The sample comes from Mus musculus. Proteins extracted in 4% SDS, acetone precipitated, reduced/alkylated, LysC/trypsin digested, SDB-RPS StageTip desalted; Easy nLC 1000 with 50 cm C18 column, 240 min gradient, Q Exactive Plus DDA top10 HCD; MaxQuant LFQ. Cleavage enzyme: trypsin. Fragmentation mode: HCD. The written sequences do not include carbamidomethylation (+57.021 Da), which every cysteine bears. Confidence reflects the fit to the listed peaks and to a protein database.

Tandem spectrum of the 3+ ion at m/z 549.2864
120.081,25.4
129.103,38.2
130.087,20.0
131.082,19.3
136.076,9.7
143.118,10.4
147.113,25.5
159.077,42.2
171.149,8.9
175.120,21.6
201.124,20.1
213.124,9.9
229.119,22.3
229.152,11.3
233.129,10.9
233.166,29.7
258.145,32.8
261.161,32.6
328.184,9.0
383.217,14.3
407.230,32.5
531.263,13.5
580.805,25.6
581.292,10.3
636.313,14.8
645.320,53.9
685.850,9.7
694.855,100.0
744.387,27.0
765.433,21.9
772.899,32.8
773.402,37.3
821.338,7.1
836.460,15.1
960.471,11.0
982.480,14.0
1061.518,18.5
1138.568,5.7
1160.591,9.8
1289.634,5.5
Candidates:
  TGVVEVTMERHPYK, 99%
Backbone bonds with an ion: 9 of 13 | From protein: Interferon-inducible GTPase 1 (Iigp1, Q9QZ85) | Location: 102-115 | Organism: Mus musculus | Measured neutral mass: 1644.837 Da
Fragment annotation: 147.11 -> y1, 407.23 -> y3, 960.47 -> y7, 1061.52 -> y8, 531.26 -> y8(2+), 1160.59 -> y9, 1289.63 -> y10, 645.32 -> y10(2+), 694.86 -> y11(2+), 744.39 -> y12(2+), 772.90 -> y13(2+), 159.08 -> b2, 258.15 -> b3, 129.10 -> y1-H2O, 130.09 -> y1-NH3, 636.31 -> y10-H2O(2+), 685.85 -> y11-H2O(2+), 131.08 -> a2, 201.12 -> internal-VT, 229.12 -> internal-VE, 136.08 -> immonium Y, 773.40 -> y13(2+) iso1